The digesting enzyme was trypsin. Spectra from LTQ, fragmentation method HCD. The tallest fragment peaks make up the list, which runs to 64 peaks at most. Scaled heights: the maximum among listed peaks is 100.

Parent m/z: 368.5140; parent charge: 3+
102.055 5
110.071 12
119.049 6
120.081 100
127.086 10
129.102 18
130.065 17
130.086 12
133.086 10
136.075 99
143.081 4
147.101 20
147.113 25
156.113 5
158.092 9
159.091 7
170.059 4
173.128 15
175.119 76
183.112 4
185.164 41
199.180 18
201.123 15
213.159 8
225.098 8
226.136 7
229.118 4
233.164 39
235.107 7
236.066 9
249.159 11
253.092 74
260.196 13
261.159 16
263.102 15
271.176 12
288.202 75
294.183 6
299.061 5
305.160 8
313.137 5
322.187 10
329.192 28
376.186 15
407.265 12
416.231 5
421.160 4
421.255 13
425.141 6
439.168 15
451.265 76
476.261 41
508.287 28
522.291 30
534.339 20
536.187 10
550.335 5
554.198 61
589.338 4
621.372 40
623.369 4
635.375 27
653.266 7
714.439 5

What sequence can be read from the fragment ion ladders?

Converting the precursor at m/z 368.5140 (3+) to neutral mass gives 1102.520 Da.

y ladder, read from the C-terminal end, beginning with water plus a proton (19.018):
y1 175.119: +156.101 = R
y2 288.202: +113.083 = L/I
y3 451.265: +163.063 = Y
y4 550.335: +99.070 = V
From the last y ion to the whole peptide (MH+): 553.19 = a gap, not read here

Stepping through the b ions from the N-terminus, beginning from a proton (1.007):
b2 253.092: +252.085 = a gap (could be D + H, in either order)
b3 439.168: +186.076 = W
b4 554.198: +115.030 = D
b5 653.266: +99.068 = V
Beyond the last b ion, up to the whole peptide (MH+, less water): 432.25 = a gap, not read here

So far the sequence reads [gap 252.085]WDVYLR, with masses in place of the unread parts. Any L could be I.

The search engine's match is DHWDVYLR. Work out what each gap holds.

252.085 Da is DH, whose residues add up to 252.086.
The whole peptide comes to 1102.520 Da, against 1102.520 measured.

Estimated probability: 99%
Peak identities: imm. Y 136.075, y3 451.265, y1 175.119, y2 288.202, b2 253.092, b4 554.198, b3 439.168, imm. H 110.071, y2-NH3 271.176, b4-H2O 536.187, y1-NH3 158.092, a2 225.098, y3++ 226.136, imm. W 159.091, b5 653.266, y4 550.335, b3-H2O 421.160